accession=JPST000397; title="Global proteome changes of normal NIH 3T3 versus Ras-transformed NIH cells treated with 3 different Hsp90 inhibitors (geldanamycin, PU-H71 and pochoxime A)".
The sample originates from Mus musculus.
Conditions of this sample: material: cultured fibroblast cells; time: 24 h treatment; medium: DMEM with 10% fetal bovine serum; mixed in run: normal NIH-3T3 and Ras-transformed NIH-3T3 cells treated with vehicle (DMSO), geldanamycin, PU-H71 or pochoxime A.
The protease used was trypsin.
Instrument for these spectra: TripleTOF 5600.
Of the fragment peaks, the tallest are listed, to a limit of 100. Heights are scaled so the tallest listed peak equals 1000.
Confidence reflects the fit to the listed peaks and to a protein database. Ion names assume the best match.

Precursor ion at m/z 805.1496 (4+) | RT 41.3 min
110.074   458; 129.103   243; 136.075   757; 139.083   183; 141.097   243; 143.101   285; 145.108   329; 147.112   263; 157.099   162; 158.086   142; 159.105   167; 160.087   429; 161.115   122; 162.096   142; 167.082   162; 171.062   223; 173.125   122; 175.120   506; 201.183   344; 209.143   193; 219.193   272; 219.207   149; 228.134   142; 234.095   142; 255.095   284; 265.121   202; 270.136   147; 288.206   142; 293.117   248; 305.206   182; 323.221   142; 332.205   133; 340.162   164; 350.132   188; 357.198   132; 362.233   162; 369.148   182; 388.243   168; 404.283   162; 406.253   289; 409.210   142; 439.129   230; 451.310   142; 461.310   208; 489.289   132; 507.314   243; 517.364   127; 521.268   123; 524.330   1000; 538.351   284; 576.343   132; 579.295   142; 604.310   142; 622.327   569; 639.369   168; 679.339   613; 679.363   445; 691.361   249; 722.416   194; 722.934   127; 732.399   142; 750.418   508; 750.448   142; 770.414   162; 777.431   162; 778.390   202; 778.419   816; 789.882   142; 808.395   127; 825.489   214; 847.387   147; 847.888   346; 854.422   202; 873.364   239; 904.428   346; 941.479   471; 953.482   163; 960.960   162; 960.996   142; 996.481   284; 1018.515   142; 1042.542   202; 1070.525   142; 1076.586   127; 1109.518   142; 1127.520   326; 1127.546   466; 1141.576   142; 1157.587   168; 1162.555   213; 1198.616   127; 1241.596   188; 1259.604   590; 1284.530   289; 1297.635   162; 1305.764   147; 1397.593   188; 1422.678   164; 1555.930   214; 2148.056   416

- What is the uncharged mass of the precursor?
  It is 3216.569 Da, since (m/z − 1.00728) × 4 gives that value.

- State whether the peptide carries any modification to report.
  Modified: yes (an iTRAQ 8-plex tag on the N-terminus).

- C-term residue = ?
  Arginine (R).

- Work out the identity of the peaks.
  [(175.120, "y_1+"), (288.206, "y_2+"), (524.330, "y_4+"), (639.369, "y_5+"), (1018.515, "y_8+"), (1162.555, "y_10+"), (1259.604, "y_11+"), (1422.678, "y_12+"), (789.882, "y_13++"), (904.428, "y_16++"), (960.960, "y_17++"), (996.481, "y_18++"), (2148.056, "y_20+"), (406.253, "b_1+"), (507.314, "b_2+"), (622.327, "b_3+"), (679.363, "b_4+"), (778.419, "b_5+"), (941.479, "b_6+"), (1070.525, "b_7+"), (1127.546, "b_8+"), (1297.635, "b_10+"), (1241.596, "y_11-H2O+"), (489.289, "b_2-H2O+"), (604.310, "b_3-H2O+"), (1109.518, "b_8-H2O+"), (228.134, "int. GVA"), (350.132, "int. YEG"), (110.074, "Imm-H"), (136.075, "Imm-Y")]

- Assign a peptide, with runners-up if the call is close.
    [iTRAQ8plex]-TTDGVYEGVAIGGDRYPGSTFMDHVLR - 99%

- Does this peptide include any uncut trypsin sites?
  1, namely after R15.